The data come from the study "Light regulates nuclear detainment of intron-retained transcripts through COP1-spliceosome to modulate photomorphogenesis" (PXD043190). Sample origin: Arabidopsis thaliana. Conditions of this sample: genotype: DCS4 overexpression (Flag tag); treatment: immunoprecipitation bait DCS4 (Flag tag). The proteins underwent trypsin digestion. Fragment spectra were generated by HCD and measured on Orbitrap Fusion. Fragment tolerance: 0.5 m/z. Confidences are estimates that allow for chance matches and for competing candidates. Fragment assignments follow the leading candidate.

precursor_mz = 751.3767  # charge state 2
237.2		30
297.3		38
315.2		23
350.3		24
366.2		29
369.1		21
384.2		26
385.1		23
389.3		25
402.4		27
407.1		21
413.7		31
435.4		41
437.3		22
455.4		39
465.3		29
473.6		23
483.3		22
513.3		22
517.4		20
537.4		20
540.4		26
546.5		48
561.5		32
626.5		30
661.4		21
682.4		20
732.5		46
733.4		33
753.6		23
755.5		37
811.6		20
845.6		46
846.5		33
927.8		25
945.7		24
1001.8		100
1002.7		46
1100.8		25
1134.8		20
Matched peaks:
297.3	b3-H2O+
315.2	b3+
384.2	b4-H2O+
402.4	b4+
483.3	b5-H2O+
540.4	b6-H2O+
546.5	y5+
661.4	y6+
732.5	y7+
753.6	b8-NH3+
845.6	y8+
1001.8	y10+
1002.7	y10+ iso1
1100.8	y11+
Assignment: EGQSVGVIADGIDKN (0.99)
Modifications: none; Theoretical neutral mass: 1500.7420 Da; Precursor mass error: -2.1 ppm; Cleavages seen: 7 of 14; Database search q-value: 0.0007; Peptide ends: one end was not made by the enzyme; Order taken from the database: E1-Q3, G6-V7, G11-N15